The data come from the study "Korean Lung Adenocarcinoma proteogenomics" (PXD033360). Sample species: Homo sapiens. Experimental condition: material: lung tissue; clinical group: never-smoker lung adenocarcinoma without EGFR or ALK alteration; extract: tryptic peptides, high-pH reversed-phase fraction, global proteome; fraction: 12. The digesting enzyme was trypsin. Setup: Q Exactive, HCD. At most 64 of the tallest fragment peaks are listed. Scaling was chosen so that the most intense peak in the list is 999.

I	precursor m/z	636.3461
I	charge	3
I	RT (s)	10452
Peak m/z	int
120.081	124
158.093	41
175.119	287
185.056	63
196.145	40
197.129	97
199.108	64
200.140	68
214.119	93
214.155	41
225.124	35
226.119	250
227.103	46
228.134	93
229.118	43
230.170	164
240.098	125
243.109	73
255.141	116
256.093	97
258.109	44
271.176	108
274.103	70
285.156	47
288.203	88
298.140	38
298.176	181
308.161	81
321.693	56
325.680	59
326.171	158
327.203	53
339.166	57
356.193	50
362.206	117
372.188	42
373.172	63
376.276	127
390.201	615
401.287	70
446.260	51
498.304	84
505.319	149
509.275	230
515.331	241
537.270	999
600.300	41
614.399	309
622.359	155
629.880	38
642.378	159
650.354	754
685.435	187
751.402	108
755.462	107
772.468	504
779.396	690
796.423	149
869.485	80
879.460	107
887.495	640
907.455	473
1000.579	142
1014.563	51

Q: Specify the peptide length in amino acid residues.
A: Peptide length = 14 residues.

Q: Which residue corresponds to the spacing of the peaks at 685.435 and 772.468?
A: Observed 87.033, residue mass 87.032, matched to serine (S).

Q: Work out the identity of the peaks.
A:
- 175.119: y1
- 288.203: y2
- 401.287: y3
- 515.331: y4
- 614.399: y5
- 685.435: y6
- 772.468: y7
- 887.495: y8
- 1000.579: y9
- 390.201: b1
- 537.270: b2
- 650.354: b3
- 779.396: b4
- 907.455: b5
- 158.093: y1-NH3
- 271.176: y2-NH3
- 498.304: y4-NH3
- 869.485: y8-H2O
- 362.206: a1
- 509.275: a2
- 622.359: a3
- 751.402: a4
- 879.460: a5
- 200.140: int(NI-CO)
- 214.119: int(VN)
- 228.134: int(NI)
- 229.118: int(ID)
- 240.098: int(EQ-H2O)
- 256.093: int(DSA-H2O)
- 258.109: int(EQ)
- 274.103: int(DSA)
- 285.156: int(AVN)
- 327.203: int(VNI)
- 372.188: int(SAVN)
- 373.172: int(DSAV)
- 120.081: imm(F)
- 230.170: intact tag

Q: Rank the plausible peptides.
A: (tmt)-C(cam)FLEQIDSAVNIIR, almost certain, 99%

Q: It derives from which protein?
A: 2'-5'-oligoadenylate synthase 2 (OAS2, P29728), residues 361 to 374.

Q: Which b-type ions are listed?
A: b1, b2, b3, b4 and b5.

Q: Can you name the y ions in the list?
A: y1, y2, y3, y4, y5, y6, y7, y8 and y9.

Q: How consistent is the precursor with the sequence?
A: Calculation gives m/z 636.3468, hence an error of -1.1 ppm.